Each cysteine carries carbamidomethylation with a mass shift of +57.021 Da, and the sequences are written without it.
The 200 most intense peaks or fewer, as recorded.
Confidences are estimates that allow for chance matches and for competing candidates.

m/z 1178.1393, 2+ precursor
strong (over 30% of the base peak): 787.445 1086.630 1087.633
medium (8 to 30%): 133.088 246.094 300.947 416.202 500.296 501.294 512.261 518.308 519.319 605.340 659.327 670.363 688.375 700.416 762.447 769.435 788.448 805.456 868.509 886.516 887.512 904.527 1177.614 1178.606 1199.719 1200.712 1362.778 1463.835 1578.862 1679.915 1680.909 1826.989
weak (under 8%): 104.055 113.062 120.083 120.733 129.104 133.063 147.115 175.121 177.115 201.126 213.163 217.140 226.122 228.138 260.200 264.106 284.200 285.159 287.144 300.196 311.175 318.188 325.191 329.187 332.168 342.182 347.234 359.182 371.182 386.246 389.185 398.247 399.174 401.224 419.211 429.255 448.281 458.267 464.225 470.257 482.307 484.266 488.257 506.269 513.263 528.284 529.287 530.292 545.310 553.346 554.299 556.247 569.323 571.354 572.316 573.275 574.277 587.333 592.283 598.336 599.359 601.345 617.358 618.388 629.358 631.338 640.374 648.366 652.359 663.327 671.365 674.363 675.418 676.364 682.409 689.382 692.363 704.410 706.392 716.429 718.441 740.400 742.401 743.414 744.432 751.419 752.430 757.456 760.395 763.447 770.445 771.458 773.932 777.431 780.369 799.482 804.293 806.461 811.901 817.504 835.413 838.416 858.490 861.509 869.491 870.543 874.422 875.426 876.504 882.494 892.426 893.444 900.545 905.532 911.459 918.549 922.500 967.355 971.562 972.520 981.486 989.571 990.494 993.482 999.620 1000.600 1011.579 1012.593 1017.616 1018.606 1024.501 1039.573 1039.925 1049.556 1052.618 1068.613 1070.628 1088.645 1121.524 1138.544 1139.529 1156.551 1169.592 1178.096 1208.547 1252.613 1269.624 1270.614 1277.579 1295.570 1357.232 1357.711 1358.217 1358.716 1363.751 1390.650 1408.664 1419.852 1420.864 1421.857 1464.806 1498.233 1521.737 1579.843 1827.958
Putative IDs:
  MNIGLFTDTYLPQVSGVATSIK, probability 98%
Mods: none
Molecular formula: C106H171N25O33S
Theoretical neutral mass: 2354.2192 Da
Mass error: +19.0 ppm
Explained intensity: 39%
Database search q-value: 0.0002
Protein match: Glycosyltransferase family 4 protein (RAK27_07640, A0AAW9K0Y7)
Protein positions: 1-22
Species: Carnobacterium maltaromaticum
Neutral mass: 2354.264 Da
Residues whose order the peaks leave open: M1-N2
Ions assigned: 104.055 imm(M) | 120.083 imm(F) | 129.104 y1-H2O | 147.115 y1 | 228.138 int. GVA | 246.094 b2 | 260.200 y2 | 284.200 int. IGL | 285.159 int. NIG | 318.188 int. GLF | 325.191 int. PQV | 329.187 int. GVAT | 347.234 y3 | 359.182 b3 | 398.247 int. NIGL | 399.174 b4-NH3 | 416.202 b4 | 448.281 y4 | 501.294 a5 | 512.261 b5-NH3 | 513.263 b5-NH3 isotope | 519.319 y5 | 529.287 b5 | 530.292 b5 isotope | 618.388 y6 | 648.366 a6 | 659.327 b6-NH3 | 675.418 y7 | 676.364 b6 | 744.432 y8-H2O | 762.447 y8 | 763.447 y8 isotope | 861.509 y9 | 874.422 b8-H2O | 875.426 b8-H2O isotope | 892.426 b8 | 971.562 y10-H2O | 989.571 y10 | 993.482 b9 | 1068.613 y11-H2O | 1086.630 y11 | 1087.633 y11 isotope | 1088.645 y11 2nd isotope | 1138.544 b10-H2O | 1139.529 b10-NH3 | 1156.551 b10 | 1199.719 y12 | 1200.712 y12 isotope | 1252.613 b11-NH3 | 1269.624 b11 | 1362.778 y13 | 1463.835 y14 | 1578.862 y15 | 1679.915 y16 | 1680.909 y16 isotope | 1826.989 y17

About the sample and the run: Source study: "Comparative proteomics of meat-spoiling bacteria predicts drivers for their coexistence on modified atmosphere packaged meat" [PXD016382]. Sample conditions: material: bacterial cells; medium: meat simulation medium; time: exponential growth phase. Protease for the digest: trypsin. The peptide ions were fragmented by HCD; the mass spectrometer was Q Exactive HF-X.